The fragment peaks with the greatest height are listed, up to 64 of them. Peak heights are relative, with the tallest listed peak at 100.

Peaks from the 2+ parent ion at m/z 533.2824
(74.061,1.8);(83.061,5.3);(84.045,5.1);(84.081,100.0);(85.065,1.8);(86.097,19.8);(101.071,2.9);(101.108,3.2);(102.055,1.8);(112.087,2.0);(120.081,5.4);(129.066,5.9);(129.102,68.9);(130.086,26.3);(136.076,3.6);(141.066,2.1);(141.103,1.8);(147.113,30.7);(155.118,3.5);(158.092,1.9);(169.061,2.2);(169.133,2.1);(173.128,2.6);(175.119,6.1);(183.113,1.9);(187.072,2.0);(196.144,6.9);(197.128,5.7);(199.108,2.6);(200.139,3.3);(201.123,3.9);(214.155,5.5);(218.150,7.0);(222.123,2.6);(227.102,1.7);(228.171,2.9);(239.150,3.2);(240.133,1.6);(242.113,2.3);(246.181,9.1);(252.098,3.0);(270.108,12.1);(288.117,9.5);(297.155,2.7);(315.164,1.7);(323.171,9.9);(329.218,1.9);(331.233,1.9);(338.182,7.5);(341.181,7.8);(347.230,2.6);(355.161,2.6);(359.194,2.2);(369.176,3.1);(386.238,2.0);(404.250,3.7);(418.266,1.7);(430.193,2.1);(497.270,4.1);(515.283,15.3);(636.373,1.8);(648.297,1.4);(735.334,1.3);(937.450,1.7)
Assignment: KGEDFASLAK (confident, 99%)
Mods: none; Error: +0.0 ppm; Bond coverage: 6 of 9; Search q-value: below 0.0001
Peak labels:
- y1, 147.113
- y2, 218.150
- y3, 331.233
- y4, 418.266
- y6, 636.373
- b3, 315.164
- b4, 430.193
- b6, 648.297
- b7, 735.334
- y1-H2O, 129.102
- y1-NH3, 130.086
- y2-H2O, 200.139
- y2-NH3, 201.123
- b3-H2O, 297.155
- a1, 101.108
- Imm-E-H2O, 84.045
- Imm-K-NH3, 84.081
- Imm-L/I, 86.097
- Imm-E, 102.055
- Imm-F, 120.081

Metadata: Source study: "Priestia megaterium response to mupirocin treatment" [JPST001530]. Species sampled: Priestia megaterium NBRC 15308 = ATCC 14581. Sample conditions: strain: NBRC 15308 (ATCC 14581). Digest: trypsin. Note that the instrument was Q Exactive.